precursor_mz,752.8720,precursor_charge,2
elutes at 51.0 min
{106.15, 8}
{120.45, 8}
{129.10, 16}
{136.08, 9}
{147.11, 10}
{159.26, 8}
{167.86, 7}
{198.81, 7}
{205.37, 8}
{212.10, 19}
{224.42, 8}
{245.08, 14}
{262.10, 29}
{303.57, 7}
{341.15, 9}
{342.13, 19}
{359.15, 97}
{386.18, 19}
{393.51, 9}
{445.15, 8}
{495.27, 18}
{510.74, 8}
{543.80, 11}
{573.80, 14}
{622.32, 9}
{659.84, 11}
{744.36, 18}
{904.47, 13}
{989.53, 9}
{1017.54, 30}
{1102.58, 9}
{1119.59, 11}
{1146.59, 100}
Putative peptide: RNDGKYGLIEPNE (prob. 90%)
Mods: none | Calculated mass: 1503.7318 Da | Matched intensity: 69% | Bond coverage: 5 of 12 | From protein: Ribosome hibernation promoting factor (hpf, A0ABM5M1D2) | Species: Bacillus atrophaeus | Measured neutral mass: 1503.729 Da | Residues the ladder does not order: R1-D3, G4-L8, N12-E13
Explained peaks: 262.10 is y2 | 359.15 is y3 | 386.18 is b3 | 904.47 is b8 | 1017.54 is b9 | 1146.59 is b10 | 573.80 is b10++ | 622.32 is b11++ | 245.08 is y2-NH3 | 341.15 is y3-H2O | 342.13 is y3-NH3 | 744.36 is precursor-NH3++ | 212.10 is internal PN | 136.08 is imm(Y)

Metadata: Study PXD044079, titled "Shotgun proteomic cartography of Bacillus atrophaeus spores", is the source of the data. Species sampled: Bacillus atrophaeus ATCC 9372. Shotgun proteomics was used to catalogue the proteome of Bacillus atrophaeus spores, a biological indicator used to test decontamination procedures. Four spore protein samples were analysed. Experimental condition: strain: ATCC 9372; material: spores; extract: SDS-PAGE single band, trypsin digest. The enzyme used for digestion was trypsin. Data acquired on Q Exactive HF.